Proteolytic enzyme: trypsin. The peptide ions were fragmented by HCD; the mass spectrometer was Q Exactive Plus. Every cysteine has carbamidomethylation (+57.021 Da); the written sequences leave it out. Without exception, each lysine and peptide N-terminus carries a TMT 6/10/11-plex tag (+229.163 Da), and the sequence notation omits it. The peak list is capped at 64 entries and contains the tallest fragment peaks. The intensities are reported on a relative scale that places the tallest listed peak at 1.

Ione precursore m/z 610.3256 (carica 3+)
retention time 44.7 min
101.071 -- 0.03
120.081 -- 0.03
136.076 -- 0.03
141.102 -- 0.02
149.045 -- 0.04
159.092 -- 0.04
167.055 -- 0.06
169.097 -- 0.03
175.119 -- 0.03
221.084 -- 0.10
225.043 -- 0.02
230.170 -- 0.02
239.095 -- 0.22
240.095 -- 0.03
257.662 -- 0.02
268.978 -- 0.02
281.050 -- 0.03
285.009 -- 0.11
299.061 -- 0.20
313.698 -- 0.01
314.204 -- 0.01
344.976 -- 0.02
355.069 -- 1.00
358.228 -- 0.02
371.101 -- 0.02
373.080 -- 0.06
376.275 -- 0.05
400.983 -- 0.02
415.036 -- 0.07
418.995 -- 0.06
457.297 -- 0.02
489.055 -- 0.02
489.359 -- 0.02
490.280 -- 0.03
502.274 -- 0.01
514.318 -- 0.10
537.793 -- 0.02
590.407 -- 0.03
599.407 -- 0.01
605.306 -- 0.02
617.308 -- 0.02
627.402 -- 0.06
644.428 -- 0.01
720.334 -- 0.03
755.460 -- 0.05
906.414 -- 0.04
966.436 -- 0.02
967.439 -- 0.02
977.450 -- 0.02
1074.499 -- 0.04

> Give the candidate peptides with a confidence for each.
QVGLQPAWDDMAIR
Certainty: 99%

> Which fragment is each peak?
175.119 y1, 490.280 y4, 605.306 y5, 720.334 y6, 906.414 y7, 977.450 y8, 1074.499 y9, 358.228 b1, 457.297 b2, 514.318 b3, 627.402 b4, 755.460 b5, 599.407 a4, 101.071 imm(Q), 159.092 imm(W), 230.170 tag ion

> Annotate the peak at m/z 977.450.
The m/z 977.450 peak is y8, meaning the last 8 residues (AWDDMAIR), charge 1+.

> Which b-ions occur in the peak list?
b1, b2, b3, b4 and b5.

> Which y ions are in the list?
y1, y4, y5, y6, y7, y8 and y9.

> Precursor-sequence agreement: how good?
theoretical_mz=610.3241; error=+2.5 ppm.